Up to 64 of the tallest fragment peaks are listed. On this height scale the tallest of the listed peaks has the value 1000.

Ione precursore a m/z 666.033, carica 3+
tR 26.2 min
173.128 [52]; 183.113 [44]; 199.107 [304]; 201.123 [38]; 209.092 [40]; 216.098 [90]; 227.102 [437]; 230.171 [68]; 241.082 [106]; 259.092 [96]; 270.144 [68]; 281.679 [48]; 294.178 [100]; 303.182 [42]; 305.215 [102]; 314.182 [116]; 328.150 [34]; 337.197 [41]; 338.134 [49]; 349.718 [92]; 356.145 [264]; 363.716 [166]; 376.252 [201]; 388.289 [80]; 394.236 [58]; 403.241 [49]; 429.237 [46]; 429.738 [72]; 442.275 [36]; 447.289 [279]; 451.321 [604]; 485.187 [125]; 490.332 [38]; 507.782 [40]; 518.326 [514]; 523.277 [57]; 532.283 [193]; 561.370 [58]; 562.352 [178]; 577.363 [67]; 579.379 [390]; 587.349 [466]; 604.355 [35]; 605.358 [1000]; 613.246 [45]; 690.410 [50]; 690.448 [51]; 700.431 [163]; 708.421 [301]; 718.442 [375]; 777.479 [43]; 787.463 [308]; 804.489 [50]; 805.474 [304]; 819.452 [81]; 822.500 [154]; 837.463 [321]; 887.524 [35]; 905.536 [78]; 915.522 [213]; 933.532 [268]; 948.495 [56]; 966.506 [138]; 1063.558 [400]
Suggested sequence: [TMTpro]-AAASLSQPEEEQK[TMTpro] (99%)
Modifications: a TMTpro tag on the N-terminus and a TMTpro tag on K13
Chemical formula: C73[13C]14H144N18[15N]4O30
Calculated monoisotopic mass: 1995.0770 Da
Matched intensity: 87%
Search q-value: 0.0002
Order not shown by the fragments: none
Ion assignments: 451.321 -> y1 | 579.379 -> y2 | 708.421 -> y3 | 837.463 -> y4 | 966.506 -> y5 | 1063.558 -> y6 | 532.283 -> y6++ | 376.252 -> b1 | 447.289 -> b2 | 518.326 -> b3 | 605.358 -> b4 | 718.442 -> b5 | 805.474 -> b6 | 933.532 -> b7 | 561.370 -> y2-H2O | 562.352 -> y2-NH3 | 281.679 -> y2-NH3++ | 690.410 -> y3-H2O | 819.452 -> y4-H2O | 948.495 -> y5-H2O | 523.277 -> y6-H2O++ | 587.349 -> b4-H2O | 700.431 -> b5-H2O | 787.463 -> b6-H2O | 915.522 -> b7-H2O | 490.332 -> a3 | 577.363 -> a4 | 690.448 -> a5 | 777.479 -> a6 | 905.536 -> a7 | 173.128 -> internal-SL-CO | 183.113 -> internal-SL-H2O | 199.107 -> internal-PE-CO | 201.123 -> internal-SL | 209.092 -> internal-PE-H2O | 216.098 -> internal-SQ | 227.102 -> internal-PE | 241.082 -> internal-EE-H2O | 259.092 -> internal-EE | 338.134 -> internal-PEE-H2O | 356.145 -> internal-PEE | 485.187 -> internal-PEEE | 613.246 -> internal-PEEEQ | 305.215 -> whole tag

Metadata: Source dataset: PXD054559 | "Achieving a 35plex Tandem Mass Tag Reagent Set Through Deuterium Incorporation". The sample analysed here came from Homo sapiens. Sample details: material: cells. Digestion enzyme: trypsin. Ions fragmented via HCD.